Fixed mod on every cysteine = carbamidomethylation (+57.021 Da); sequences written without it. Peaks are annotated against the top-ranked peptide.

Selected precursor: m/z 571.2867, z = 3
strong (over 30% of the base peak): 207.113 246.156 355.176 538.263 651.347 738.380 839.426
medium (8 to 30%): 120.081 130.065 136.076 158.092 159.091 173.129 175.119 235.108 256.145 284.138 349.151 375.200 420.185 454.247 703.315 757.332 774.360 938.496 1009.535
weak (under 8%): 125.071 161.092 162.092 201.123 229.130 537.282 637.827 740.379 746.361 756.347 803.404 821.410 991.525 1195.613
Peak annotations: y1+ +R 175.119 | y2+ +A 246.156 | y3+ +E 375.200 | y4+ +Y 538.263 | y5+ +L 651.347 | y6+ +S 738.380 | y7+ +T 839.426 | y8+ +V 938.496 | y9+ +A 1009.535 | y10+ +W 1195.613 | b2+ +SF 235.108 | b3+ +N 349.151 | b4+ +A 420.185 | b6+ +PW 703.315 | b7+ +A 774.360 | y1-NH3+ 158.092 | y2-NH3+ 229.130 | y7-H2O+ 821.410 | y9-H2O+ 991.525 | y11-H2O++ 637.827 | b7-H2O+ 756.347 | b7-NH3+ 757.332 | a2+ 207.113 | a7+ 746.361 | internal-VT-CO 173.129 | internal-VT 201.123 | internal-PW-CO 256.145 | internal-PW 284.138 | internal-APW 355.176 | internal-PWAV 454.247 | imm. F 120.081 | imm. Y 136.076 | imm. W 159.091
Possible sequences:
1. SFNAPWAVTSLYEAR, probability 99%
Elemental formula: C79H114N20O23
Calculated monoisotopic mass: 1710.8366 Da
Precursor error: +1.0 ppm
Explained intensity: 94%
Bonds covered: 13 of 14
Precursor neutral mass: 1710.838 Da
Order not shown by the fragments: S1-F2

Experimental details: organism=Homo sapiens. Fragmentation = HCD.